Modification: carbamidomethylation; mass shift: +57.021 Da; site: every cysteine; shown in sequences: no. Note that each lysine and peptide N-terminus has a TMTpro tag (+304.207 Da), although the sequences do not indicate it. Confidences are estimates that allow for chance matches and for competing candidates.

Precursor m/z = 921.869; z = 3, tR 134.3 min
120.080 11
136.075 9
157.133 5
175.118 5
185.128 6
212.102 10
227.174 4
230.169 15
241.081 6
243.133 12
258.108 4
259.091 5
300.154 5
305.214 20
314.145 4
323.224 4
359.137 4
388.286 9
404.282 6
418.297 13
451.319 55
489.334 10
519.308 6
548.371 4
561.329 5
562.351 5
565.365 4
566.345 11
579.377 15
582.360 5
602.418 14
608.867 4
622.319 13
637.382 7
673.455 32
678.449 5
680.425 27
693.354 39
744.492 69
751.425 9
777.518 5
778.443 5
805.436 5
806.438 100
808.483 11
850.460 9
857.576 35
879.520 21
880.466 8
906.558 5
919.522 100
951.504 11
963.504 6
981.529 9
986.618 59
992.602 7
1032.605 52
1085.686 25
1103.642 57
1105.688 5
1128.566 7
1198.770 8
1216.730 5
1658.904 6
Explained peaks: y1 +K (451.319), y2 +Q (579.377), y3 +T (680.425), y4 +Q (808.483), y5 +A (879.520), y6 +L (992.602), y7 +L (1105.688), b3 +MAD (622.319), b4 +A (693.354), b5 +I (806.438), b6 +I (919.522), b7 +L (1032.605), b8 +A (1103.642), b9 +I (1216.730), b14 (1658.904), y2-NH3 (562.351), y8-H2O²⁺ (608.867), a5 (778.443), AI-CO internal (157.133), AI internal (185.128), II internal (227.174), EL internal (243.133), QE internal (258.108), DAI internal (300.154), AGGQ internal (314.145), tag ion (305.214)
What it could be: {"MADAIILAIAGGQELLAQTQK": "secure"}
PTMs: only the fixed ones | Molecular formula: C110[13C]14H213N27[15N]4O36S | Calculated monoisotopic mass: 2762.5861 Da | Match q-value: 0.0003 | Source protein: Protein transport protein Sec31A (Sec31a, Q3UPL0) | Protein positions: 594-614 | Taxon: Mus musculus

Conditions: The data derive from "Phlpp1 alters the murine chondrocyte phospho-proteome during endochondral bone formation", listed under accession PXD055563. The sample derives from Mus musculus. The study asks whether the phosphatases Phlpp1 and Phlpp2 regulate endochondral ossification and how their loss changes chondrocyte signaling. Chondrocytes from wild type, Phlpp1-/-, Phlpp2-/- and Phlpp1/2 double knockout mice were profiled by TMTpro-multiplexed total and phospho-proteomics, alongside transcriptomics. Digest: trypsin. MS/MS acquired on Orbitrap Fusion Lumos.